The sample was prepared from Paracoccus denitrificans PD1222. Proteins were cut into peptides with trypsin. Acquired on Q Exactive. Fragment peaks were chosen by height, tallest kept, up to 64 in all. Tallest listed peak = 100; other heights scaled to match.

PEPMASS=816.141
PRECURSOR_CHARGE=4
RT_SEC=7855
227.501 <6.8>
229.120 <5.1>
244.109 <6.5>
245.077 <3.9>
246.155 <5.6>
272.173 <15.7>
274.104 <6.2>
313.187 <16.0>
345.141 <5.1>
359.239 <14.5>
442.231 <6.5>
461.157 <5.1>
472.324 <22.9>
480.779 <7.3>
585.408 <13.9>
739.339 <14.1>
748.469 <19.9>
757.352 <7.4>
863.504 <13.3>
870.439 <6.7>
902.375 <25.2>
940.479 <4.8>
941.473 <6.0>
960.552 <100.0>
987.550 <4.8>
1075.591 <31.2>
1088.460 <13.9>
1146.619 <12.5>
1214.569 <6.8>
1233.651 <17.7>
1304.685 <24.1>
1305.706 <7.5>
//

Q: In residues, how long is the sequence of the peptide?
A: The peptide is 29 residues long.

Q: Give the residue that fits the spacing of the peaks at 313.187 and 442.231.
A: Gap of 129.044 observed, consistent with residue mass 129.043 for glutamate (E).

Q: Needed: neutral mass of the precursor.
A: The neutral mass is 3260.535 Da, from (m/z − 1.00728) × 4.

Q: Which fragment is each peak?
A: [(960.552, "y8"), (1075.591, "y9"), (902.375, "b8"), (1304.685, "y12"), (472.324, "y4"), (748.469, "y6"), (1233.651, "y11"), (313.187, "b3"), (359.239, "y3"), (585.408, "y5"), (1088.460, "b9"), (863.504, "y7"), (1146.619, "y10"), (480.779, "y8^2+"), (244.109, "int. GW"), (442.231, "b4"), (274.104, "int. SAD"), (246.155, "y2"), (229.120, "int. VE"), (345.141, "int. ASAD"), (245.077, "int. DE")]

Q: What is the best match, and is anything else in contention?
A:
- NVVESDEEWPSVGWETIASADPDYIIIAR 90%

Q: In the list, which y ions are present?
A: y2, y3, y4, y5, y6, y7, y8, y9, y10, y11 and y12.

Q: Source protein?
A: Periplasmic binding protein (Pden_2980, A1B6B9), residues 241 to 269.